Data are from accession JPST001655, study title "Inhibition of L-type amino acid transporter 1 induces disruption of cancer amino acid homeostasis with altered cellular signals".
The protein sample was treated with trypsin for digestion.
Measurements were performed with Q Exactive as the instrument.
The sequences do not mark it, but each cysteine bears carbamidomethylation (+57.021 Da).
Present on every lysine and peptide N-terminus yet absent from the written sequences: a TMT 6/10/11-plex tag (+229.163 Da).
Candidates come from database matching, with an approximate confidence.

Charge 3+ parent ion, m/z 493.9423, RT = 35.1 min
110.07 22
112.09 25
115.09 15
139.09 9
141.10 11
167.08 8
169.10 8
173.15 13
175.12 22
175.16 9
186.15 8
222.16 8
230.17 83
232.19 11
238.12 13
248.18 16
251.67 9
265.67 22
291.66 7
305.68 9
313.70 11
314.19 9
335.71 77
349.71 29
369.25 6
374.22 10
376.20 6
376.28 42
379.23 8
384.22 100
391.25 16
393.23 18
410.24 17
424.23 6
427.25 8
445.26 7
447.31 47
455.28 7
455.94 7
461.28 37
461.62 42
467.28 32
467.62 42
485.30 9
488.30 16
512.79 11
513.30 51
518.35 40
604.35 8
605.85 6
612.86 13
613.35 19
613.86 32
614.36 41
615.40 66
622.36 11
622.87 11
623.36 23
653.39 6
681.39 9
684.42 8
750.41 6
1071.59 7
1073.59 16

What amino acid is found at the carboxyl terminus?
K (lysine).

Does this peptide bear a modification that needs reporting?
Yes, report phosphorylation on S6.

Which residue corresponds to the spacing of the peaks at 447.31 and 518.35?
The gap is 71.04, which matches alanine (A), residue mass 71.04.

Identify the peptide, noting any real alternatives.
- GSRPAS(ph)PAAK (confidence 99%)

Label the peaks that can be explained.
112.09 is Imm-R-NH3; 230.17 is whole tag; 265.67 is b3^2; 305.68 is b4-NH3^2; 314.19 is b4^2; 349.71 is b5^2; 374.22 is b2; 376.28 is y1; 384.22 is b6-H3PO4^2; 447.31 is y2; 461.28 is precursor-H3PO4^3; 461.62 is precursor-H3PO4^3 M+1; 513.30 is b3-NH3; 518.35 is y3; 615.40 is y4; 681.39 is b5-NH3; 684.42 is y5-H3PO4

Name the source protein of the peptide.
KAT8 regulatory NSL complex subunit 3 (KANSL3, Q9P2N6), residues 510 to 519.